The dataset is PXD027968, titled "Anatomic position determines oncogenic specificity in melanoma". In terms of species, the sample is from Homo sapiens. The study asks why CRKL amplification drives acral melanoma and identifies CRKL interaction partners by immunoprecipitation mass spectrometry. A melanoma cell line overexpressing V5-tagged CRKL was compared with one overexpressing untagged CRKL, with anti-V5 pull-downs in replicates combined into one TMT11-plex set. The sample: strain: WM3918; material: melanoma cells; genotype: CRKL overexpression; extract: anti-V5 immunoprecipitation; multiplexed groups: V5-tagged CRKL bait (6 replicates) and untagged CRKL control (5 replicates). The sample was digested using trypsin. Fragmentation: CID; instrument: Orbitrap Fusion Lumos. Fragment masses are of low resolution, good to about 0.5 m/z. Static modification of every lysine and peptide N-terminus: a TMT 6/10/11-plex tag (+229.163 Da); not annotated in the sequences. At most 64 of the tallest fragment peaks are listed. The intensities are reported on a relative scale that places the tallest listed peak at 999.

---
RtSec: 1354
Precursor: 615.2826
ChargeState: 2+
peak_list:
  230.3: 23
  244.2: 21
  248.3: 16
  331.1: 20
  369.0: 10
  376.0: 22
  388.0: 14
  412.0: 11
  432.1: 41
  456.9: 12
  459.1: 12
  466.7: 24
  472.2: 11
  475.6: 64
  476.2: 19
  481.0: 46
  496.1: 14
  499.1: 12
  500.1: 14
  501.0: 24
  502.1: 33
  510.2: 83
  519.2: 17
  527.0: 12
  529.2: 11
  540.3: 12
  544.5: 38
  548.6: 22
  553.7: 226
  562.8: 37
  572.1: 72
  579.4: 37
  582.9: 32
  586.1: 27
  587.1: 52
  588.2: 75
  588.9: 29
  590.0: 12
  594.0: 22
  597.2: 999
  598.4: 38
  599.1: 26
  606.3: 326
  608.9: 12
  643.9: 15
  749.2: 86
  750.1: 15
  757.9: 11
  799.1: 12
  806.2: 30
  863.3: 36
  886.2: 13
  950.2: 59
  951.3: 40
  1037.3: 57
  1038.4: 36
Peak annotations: {"y6": 481.0, "b4": 586.1, "b5 +Y": 749.2, "b6 +G": 806.2, "b7 +G": 863.3, "b8 +S": 950.2, "b9 +S": 1037.3, "p-H2O++": 606.3, "b5 13C": 750.1, "b8 13C": 951.3, "b9 13C": 1038.4}
Call: NQGGYGGSSSS
Certainty: 99%
Chemical formula: C46[13C]4H77N14[15N]O21
Backbone bonds with an ion: 6 of 10
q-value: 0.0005
Residues whose order the peaks leave open: N1-G4